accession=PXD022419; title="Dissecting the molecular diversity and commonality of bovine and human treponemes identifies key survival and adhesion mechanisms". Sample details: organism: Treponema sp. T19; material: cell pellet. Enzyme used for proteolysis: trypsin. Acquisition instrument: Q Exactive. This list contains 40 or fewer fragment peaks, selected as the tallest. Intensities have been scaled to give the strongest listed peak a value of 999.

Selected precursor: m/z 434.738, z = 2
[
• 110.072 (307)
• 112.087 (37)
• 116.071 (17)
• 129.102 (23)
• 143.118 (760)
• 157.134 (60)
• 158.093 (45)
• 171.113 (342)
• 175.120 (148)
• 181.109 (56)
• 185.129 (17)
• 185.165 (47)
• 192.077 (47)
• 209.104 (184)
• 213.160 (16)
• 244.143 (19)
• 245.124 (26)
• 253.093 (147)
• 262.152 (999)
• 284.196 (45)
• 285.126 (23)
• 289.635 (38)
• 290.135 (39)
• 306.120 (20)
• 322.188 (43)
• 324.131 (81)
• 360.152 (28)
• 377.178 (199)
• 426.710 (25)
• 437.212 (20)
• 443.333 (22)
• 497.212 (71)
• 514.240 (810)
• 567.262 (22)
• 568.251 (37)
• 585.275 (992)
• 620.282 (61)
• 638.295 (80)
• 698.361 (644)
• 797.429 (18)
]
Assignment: AVIAHDSR
Estimated probability: 99%
Chemical formula: C36H61N13O12 | Cleavages seen: 7 of 7 | Protein match: Phosphoglucomutase (HMPREF9195_01812, A0AA87NTH3) | Protein positions: 95-102 | Observed mass: 867.461 Da | Order not fixed by the main ion series: none
Peaks accounted for: 110.07: imm H; 112.09: imm R-17; 143.12: a2; 157.13: internal IA-28; 158.09: y1-17; 171.11: b2; 175.12: y1; 181.11: internal AH-28; 185.13: internal IA; 185.17: internal VI-28; 209.10: internal AH; 213.16: internal VI; 244.14: y2-18; 245.12: y2-17; 253.09: internal HD; 262.15: y2; 284.20: b3; 322.19: internal IAH; 324.13: internal AHD; 360.15: y3-17; 377.18: y3; 437.21: internal IAHD; 497.21: y4-17; 514.24: y4; 567.26: y5-18; 568.25: y5-17; 585.28: y5; 698.36: y6; 797.43: y7